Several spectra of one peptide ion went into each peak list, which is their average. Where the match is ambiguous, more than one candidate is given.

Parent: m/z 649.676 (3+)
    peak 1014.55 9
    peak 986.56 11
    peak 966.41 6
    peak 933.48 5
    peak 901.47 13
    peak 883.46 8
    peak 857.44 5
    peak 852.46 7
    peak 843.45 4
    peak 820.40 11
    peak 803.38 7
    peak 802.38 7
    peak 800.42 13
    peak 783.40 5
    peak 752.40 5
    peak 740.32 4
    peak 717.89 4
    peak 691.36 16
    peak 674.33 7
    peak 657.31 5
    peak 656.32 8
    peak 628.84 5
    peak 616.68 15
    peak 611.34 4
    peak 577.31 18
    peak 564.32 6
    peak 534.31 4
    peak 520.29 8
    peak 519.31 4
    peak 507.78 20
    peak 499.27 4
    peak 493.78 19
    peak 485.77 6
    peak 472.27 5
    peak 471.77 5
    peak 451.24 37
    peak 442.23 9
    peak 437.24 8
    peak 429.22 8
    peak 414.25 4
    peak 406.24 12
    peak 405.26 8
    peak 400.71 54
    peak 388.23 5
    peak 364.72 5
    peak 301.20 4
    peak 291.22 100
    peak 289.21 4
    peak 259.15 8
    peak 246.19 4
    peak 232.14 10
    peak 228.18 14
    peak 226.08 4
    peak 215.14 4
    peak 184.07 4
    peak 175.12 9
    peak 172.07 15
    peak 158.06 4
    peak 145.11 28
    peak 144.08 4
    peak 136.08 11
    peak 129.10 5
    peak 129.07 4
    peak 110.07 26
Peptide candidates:
1. [iTRAQ4plex]-NVNRGDTIIENGNDK[iTRAQ4plex] (confident)
Mods: an iTRAQ 4-plex tag on the N-terminus and an iTRAQ 4-plex tag on K15 | Formula: C74[13C]6H135N25[15N]2O29 | Theoretical neutral mass: 1946.0061 Da | Stretches of unproven order: V2-N3, R4-D6
Peak identities: 144.08 int NG-CO | 145.11 tag ion | 172.07 int NG | 215.14 int TI | 259.15 b1 | 291.22 y1 | 388.23 y2-H2O | 400.71 b6++ | 406.24 y2 | 442.23 b7-H2O++ | 451.24 b7++ | 472.27 b3 | 507.78 b8++ | 520.29 y3 | 564.32 b9++ | 577.31 y4 | 611.34 b4-NH3 | 628.84 b10++ | 674.33 y5-NH3 | 691.36 y5 | 783.40 b6-NH3 | 800.42 b6 | 802.38 y6-H2O | 803.38 y6-NH3 | 820.40 y6 | 883.46 b7-H2O | 901.47 b7 | 933.48 y7 | 986.56 a8 | 1014.55 b8

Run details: In terms of species, the sample is from Plasmodium falciparum. Peptide fragmentation: HCD.